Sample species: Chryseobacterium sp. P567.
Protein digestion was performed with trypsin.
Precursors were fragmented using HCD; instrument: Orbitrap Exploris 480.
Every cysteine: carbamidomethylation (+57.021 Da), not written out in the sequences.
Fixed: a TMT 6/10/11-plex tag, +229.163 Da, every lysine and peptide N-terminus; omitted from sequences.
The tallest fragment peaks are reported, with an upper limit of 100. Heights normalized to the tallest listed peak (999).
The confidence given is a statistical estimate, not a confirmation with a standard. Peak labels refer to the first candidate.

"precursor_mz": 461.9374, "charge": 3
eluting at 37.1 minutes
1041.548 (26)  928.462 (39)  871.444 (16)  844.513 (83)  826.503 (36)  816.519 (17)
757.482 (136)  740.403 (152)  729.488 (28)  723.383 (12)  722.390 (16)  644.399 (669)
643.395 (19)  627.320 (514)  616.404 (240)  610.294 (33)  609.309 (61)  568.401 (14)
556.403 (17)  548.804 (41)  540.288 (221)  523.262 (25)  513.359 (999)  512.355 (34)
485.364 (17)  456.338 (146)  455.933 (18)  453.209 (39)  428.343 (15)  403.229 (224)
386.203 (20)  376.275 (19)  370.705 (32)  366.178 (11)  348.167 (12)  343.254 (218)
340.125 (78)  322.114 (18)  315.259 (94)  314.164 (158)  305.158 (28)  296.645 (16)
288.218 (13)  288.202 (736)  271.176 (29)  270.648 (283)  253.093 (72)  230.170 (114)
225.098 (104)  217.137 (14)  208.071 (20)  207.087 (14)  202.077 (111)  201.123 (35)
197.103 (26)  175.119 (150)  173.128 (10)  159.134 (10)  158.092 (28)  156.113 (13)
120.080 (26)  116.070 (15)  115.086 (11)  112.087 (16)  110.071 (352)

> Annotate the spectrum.
110.071  imm(H)
112.087  imm(R-NH3)
158.092  y1-NH3
173.128  int. LS-CO
175.119  y1
197.103  int. SH-CO
201.123  int. LS
207.087  int. SH-H2O
225.098  int. SH
230.170  whole tag
253.093  int. HD
270.648  y4 2+
271.176  y2-NH3
288.202  y2
305.158  y5-H2O 2+
314.164  y5 2+
315.259  a1
322.114  int. SHD-H2O
340.125  int. SHD
343.254  b1
366.178  int. HDL
370.705  y6 2+
386.203  y3-NH3
403.229  y3
428.343  a2
453.209  int. LSHD
455.933  p-H2O 3+
456.338  b2
485.364  a3
513.359  b3
523.262  y4-NH3
540.288  y4
548.804  b8 2+
609.309  y5-H2O
610.294  y5-NH3
616.404  a4
627.320  y5
644.399  b4
722.390  y6-H2O
723.383  y6-NH3
729.488  a5
740.403  y6
757.482  b5
816.519  a6
826.503  b6-H2O
844.513  b6
871.444  y7
928.462  y8
1041.548  y9

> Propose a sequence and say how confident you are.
{"ILGMLSHDLR": "99%"}

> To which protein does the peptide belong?
histidine kinase (EU348_07435, A0A411DKY7, Chryseobacterium indologenes), residues 344 to 353; the same sequence is also encoded elsewhere (other genes: 2).

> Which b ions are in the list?
b1, b2, b3, b4, b5, b6 and b8.

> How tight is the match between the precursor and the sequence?
From the calculated m/z, 461.9375, an error of -0.2 ppm follows.